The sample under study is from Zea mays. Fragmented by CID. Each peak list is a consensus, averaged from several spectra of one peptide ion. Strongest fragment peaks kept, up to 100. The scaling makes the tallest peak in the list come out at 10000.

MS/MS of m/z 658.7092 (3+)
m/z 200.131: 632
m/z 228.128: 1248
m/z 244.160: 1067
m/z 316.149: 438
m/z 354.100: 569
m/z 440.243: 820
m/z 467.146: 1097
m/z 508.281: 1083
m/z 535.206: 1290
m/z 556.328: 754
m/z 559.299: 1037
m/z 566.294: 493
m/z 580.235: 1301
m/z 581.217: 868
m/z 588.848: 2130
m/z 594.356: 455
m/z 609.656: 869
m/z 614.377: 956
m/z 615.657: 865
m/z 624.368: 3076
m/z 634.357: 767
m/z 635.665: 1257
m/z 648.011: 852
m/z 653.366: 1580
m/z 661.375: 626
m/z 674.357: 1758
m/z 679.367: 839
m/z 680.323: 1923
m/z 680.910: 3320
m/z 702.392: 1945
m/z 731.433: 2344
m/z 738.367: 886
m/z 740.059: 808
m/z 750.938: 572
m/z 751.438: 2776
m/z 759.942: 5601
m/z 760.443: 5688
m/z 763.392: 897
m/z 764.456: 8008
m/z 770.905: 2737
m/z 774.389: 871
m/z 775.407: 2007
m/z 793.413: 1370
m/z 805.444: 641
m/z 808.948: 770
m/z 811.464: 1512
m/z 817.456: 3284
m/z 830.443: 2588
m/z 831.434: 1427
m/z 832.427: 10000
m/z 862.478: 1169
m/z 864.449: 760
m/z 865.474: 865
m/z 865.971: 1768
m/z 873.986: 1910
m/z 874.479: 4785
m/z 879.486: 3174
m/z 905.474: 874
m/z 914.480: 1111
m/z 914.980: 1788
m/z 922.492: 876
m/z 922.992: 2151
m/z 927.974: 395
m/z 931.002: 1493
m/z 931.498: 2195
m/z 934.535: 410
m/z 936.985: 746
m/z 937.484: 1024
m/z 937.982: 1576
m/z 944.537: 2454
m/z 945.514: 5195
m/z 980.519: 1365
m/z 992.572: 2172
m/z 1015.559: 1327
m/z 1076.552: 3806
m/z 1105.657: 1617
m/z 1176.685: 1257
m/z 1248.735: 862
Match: LNNNGTLAALLQHELKPK
Probability: 0.99
Modifications: none; Elemental formula: C87H148N26O26; Theoretical neutral mass: 1973.1058 Da; Share of listed intensity explained: 39%; Cleavages seen: 14 of 17
Annotation: 200.131 -> a2, 228.128 -> b2, 244.160 -> y2, 440.243 -> y7^2, 508.281 -> internal-HELK, 588.848 -> y10^2, 614.377 -> y5, 624.368 -> y11^2, 680.910 -> y12^2, 731.433 -> y13^2, 750.938 -> y14-H2O^2, 751.438 -> y6, 759.942 -> y14^2, 760.443 -> y14^2+i, 793.413 -> b15-NH3^2, 862.478 -> y7-NH3, 865.474 -> y16-NH3^2, 865.971 -> b16^2, 873.986 -> y16^2, 879.486 -> y7, 905.474 -> b17-H2O^2, 914.480 -> b17^2, 914.980 -> b17^2+i, 922.492 -> y17-NH3^2, 931.002 -> y17^2, 931.498 -> y17^2+i, 992.572 -> y8, 1105.657 -> y9, 1176.685 -> y10